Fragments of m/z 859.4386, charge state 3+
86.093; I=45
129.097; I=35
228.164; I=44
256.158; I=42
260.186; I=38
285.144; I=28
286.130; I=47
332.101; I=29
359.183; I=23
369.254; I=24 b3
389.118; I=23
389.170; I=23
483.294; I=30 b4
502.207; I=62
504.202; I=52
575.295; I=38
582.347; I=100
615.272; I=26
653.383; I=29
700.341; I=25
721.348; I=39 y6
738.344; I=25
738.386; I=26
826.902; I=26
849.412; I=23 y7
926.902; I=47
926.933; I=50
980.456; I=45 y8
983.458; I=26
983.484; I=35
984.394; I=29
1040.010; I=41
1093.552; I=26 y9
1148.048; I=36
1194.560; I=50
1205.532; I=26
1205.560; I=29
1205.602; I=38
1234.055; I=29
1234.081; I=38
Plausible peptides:
  [Carbamidomethyl]-VVINVALPYQDLTIMQAC[Carbamidomethyl]LETK - 40%
  anything else - 60%
Neutral mass: 2575.294 Da

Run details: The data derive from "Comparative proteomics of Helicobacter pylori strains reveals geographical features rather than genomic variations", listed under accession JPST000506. Sample details: organism: Helicobacter pylori. Digestion protease: trypsin.